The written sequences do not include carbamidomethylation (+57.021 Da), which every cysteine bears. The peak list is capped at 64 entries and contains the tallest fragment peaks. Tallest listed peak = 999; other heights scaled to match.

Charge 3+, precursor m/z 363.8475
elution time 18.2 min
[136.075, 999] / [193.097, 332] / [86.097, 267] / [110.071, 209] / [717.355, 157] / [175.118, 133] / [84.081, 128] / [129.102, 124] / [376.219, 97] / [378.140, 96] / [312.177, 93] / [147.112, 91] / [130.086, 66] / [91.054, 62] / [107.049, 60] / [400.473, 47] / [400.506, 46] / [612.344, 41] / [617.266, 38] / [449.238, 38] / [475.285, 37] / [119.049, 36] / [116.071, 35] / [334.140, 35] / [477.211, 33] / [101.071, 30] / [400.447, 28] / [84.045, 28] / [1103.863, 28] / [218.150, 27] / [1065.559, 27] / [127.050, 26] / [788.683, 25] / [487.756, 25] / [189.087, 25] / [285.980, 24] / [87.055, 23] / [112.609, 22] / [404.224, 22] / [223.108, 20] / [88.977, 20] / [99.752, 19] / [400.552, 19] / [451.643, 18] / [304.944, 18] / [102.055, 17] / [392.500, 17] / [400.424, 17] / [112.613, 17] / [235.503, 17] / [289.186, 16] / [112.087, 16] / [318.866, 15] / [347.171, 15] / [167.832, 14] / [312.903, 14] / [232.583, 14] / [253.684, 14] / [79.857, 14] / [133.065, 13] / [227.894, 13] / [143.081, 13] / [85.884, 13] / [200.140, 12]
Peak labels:
147.11,y1
218.15,y2
289.19,y3
376.22,y4
475.29,y5
612.34,y6
129.10,y1-H2O
130.09,y1-NH3
200.14,y2-H2O
193.10,a2
143.08,int. AA
84.05,immonium E-H2O
84.08,immonium K-NH3
101.07,immonium Q
102.06,immonium E
110.07,immonium H
136.08,immonium Y
Putative peptide: GYQEHVSAAK
Match confidence: very strong, 99%
Error: -4.0 ppm
Explained intensity: 56%
Bonds covered: 6 of 9
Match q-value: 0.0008
From protein: Vigilin (A0A5K4FAU6)
Position in protein: 1216-1225
Species: Schistosoma mansoni

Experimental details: The biological material was derived from Schistosoma mansoni. Conditions of this sample: material: esophageal fragment of adult worm; time: adult, 45 days after mouse infection. Proteolytic enzyme: trypsin. Data were collected on Q Exactive HF.